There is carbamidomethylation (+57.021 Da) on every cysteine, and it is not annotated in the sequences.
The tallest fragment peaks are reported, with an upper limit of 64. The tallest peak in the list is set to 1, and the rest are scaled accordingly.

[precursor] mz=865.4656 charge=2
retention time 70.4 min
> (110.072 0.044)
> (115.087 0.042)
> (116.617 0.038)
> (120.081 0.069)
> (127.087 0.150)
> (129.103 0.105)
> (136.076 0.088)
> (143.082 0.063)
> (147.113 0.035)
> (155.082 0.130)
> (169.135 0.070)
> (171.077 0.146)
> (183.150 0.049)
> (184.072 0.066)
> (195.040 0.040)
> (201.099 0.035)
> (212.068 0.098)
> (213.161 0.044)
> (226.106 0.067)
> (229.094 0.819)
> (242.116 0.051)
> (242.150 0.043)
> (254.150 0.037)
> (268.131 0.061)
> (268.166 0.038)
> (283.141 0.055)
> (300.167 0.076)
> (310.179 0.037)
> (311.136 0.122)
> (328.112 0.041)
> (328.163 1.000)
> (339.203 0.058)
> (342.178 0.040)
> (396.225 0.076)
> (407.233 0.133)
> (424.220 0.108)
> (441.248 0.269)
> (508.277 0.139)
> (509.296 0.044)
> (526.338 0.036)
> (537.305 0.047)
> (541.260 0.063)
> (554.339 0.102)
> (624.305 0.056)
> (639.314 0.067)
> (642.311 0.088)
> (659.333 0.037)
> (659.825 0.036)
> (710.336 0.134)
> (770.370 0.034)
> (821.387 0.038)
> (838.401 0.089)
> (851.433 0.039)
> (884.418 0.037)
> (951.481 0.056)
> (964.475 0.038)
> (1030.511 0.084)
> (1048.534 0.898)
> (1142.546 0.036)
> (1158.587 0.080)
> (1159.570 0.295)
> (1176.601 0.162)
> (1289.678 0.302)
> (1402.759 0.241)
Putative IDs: {"NNVLLQPLQSDTPYK": 0.99}
Molecular formula: C77H124N20O25; Precursor error: +6.9 ppm; Bond coverage: 12 of 14
Annotated peaks:
mz,ion
147.113,y1
310.179,y2
407.233,y3
508.277,y4
710.336,y6
838.401,y7
951.481,y8
1048.534,y9
1176.601,y10
1289.678,y11
1402.759,y12
229.094,b2
328.163,b3
441.248,b4
554.339,b5
129.103,y1-H2O
1030.511,y9-H2O
1158.587,y10-H2O
1159.570,y10-NH3
212.068,b2-NH3
311.136,b3-NH3
424.220,b4-NH3
537.305,b5-NH3
201.099,a2
300.167,a3
526.338,a5
213.161,VL internal
242.150,LQ internal
339.203,LQP internal
541.260,PLQSD internal
642.311,PLQSDT internal
136.076,Y immonium

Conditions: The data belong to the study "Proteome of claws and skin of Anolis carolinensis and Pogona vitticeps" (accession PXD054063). Species in the dataset: Anolis carolinensis and Pogona vitticeps. The sample: material: back skin. Protein cleavage by trypsin. MS/MS on Orbitrap Exploris 480, fragmentation by HCD.